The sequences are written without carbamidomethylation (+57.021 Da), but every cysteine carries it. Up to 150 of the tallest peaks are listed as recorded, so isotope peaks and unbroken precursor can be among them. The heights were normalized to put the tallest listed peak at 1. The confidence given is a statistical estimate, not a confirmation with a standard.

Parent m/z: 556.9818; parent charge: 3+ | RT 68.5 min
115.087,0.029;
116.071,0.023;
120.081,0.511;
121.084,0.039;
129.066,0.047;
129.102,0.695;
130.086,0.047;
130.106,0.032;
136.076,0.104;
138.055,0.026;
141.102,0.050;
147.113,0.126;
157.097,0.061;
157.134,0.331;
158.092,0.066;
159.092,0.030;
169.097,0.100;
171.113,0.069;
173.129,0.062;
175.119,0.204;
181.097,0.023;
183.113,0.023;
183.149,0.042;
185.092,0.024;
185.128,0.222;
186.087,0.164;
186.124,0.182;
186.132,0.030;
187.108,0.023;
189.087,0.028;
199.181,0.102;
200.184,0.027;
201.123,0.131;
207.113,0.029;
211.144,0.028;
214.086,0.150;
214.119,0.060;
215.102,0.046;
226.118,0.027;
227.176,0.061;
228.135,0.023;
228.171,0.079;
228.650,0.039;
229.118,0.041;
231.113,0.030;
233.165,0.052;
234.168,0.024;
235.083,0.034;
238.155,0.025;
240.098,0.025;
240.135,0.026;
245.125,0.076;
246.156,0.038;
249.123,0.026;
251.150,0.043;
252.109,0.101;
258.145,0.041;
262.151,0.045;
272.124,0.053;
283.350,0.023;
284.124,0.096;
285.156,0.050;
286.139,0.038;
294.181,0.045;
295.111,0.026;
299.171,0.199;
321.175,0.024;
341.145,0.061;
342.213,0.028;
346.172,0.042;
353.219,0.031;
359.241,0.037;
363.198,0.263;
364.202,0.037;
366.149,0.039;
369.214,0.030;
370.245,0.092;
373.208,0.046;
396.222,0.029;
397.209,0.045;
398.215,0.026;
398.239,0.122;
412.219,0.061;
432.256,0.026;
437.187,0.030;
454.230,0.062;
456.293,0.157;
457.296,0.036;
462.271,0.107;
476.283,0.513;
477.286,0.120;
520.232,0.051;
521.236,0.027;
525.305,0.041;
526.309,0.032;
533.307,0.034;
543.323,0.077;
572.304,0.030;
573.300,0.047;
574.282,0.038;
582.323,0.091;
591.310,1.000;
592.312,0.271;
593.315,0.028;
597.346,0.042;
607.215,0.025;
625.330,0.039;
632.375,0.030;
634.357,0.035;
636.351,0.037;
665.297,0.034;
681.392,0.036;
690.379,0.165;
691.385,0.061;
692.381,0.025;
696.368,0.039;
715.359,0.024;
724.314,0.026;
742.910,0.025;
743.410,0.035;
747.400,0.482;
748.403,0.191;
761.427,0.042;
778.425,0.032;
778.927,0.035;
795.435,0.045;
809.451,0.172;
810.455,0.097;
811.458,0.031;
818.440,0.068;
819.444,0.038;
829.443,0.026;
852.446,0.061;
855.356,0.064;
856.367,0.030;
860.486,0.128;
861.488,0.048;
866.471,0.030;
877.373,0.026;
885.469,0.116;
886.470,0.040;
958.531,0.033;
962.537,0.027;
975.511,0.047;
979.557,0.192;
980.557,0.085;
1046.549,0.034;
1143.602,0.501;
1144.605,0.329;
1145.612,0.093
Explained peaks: y(1) +R (175.12); y(2) +S (262.15); y(3) +T (363.20); y(4) +I (476.28); y(5) +D (591.31); y(6) +V (690.38); y(7) +G (747.40); y(8) +L (860.49); y(9) +D (975.51); y(10) +A (1046.55); y(11) +P (1143.60); y(11) 2+ (572.30); y(12) 2+ +K (636.35); y(14) 2+ +NV (742.91); y(15) 2+ +A (778.43); b(2) +IA (185.13); b(3) +N (299.17); b(4) +V (398.24); b(8) (809.45); b(10) +LG (979.56); y(1)-NH3 (158.09); y(2)-NH3 (245.13); y(3)-NH3 (346.17); y(5)-H2O (573.30); y(5)-NH3 (574.28); b(8)-H2O 2+ (396.22); b(10)-NH3 (962.54); a(2) (157.13); a(4) (370.25); internal GV-CO (129.10); internal PA-CO (141.10); internal GV (157.10); internal PA (169.10); internal LG (171.11); internal AN (186.09); internal NV-CO (186.12); internal VD-CO (187.11); internal TS (189.09); internal DL-CO (201.12); internal NV (214.12); internal VD (215.10); internal VK (228.17); internal DL (229.12); internal GVD (272.12); internal PAD (284.12); internal ANV (285.16); internal DLG (286.14); internal NVK (342.21); internal PADL (397.21); internal KPAD (412.22); internal PADLG (454.23); internal GV-CO isotope (130.11); b(2) isotope (186.13); y(3) isotope (364.20); internal PADL isotope (398.22); y(4) isotope (477.29); y(5) isotope (592.31); y(5) 2nd isotope (593.32); y(6) isotope (691.39); y(14) 2+ isotope (743.41); y(7) isotope (748.40); y(15) 2+ isotope (778.93); b(8) isotope (810.46); b(8) 2nd isotope (811.46); y(8) isotope (861.49); b(10) isotope (980.56); y(11) isotope (1144.61); y(11) 2nd isotope (1145.61)
Top hit: IANVKPADLGVDITSR, 0.99
Chemical formula: C72H125N21O24 | Calculated mass: 1667.9206 Da | Precursor mass error: +1.8 ppm | Intensity explained: 68% | Organism: Dicentrarchus labrax
Likely co-fragmented peptide: NHNAIDMKPQDPTAFSPLAR [z=4] - y(2) (246.16); b(2) (252.11); y(3) (359.24); b(3) (366.15); b(4) (437.19); y(4) (456.29); y(5) (543.32); b(6) (665.30); y(7) (761.43)

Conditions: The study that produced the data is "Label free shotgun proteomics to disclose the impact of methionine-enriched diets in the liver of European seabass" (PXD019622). Species sampled: Dicentrarchus labrax. Sample conditions: material: liver; time: 85 days of feeding. Digested with trypsin. Analysis was carried out on Q Exactive.